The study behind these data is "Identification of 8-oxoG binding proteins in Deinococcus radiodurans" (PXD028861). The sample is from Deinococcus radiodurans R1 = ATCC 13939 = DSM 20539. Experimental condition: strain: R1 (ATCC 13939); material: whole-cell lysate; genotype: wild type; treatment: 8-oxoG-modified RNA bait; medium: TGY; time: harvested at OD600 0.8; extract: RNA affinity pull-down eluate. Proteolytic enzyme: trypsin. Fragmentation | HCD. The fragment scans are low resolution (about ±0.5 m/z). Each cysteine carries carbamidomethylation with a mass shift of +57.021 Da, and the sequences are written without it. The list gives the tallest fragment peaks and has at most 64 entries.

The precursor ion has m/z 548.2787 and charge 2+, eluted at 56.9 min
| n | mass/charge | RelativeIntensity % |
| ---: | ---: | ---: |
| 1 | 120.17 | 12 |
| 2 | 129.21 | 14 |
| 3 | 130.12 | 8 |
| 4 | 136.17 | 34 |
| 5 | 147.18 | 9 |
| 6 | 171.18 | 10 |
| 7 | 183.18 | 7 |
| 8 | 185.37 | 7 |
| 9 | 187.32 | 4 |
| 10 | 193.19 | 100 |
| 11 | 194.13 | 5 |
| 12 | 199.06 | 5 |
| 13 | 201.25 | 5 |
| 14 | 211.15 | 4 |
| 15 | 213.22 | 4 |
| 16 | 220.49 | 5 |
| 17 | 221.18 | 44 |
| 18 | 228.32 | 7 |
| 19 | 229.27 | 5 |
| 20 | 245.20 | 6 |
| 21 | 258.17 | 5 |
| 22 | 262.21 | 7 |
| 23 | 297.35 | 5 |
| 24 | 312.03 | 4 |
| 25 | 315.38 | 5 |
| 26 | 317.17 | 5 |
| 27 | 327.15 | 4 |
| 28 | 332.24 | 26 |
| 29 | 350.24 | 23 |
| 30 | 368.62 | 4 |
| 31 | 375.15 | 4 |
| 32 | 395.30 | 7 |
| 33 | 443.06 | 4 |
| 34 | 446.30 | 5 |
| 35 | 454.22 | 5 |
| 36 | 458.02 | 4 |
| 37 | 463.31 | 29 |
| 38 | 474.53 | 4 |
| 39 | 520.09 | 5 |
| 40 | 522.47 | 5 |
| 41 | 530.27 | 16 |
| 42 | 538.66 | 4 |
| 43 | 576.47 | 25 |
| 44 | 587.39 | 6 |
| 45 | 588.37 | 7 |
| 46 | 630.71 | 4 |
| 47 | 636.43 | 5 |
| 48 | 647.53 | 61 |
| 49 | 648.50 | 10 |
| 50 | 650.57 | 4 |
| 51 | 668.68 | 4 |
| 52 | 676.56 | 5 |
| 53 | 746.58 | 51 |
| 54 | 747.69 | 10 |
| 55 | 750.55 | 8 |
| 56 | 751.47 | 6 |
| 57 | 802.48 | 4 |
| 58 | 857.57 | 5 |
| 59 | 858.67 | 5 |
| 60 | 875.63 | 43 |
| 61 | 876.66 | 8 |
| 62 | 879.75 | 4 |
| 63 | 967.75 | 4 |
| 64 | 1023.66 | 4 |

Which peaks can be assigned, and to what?
y1-H2O = 129.21 | imm. Y = 136.17 | y1 = 147.18 | a2 = 193.19 | b2 = 221.18 | y2-NH3 = 258.17 | y3 or b3-H2O = 332.24 | b3 = 350.24 | y4-NH3 = 446.30 | y4 = 463.31 | y5 = 576.47 | y6 = 647.53 | y6 isotope = 648.50 | y7 = 746.58 | y7 isotope = 747.69 | y8-H2O = 857.57 | y8 = 875.63 | y8 isotope = 876.66

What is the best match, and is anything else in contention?
  GYEVALMGQK: 0.99

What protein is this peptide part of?
UDP-N-acetylglucosamine--N-acetylmuramyl-(pentapeptide) pyrophosphoryl-undecaprenol N-acetylglucosamine transferase (murG, Q9RWP0), residues 29 to 38.

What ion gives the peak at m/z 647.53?
m/z 647.53 is y6: the last 6 residues (ALMGQK), charge 1+.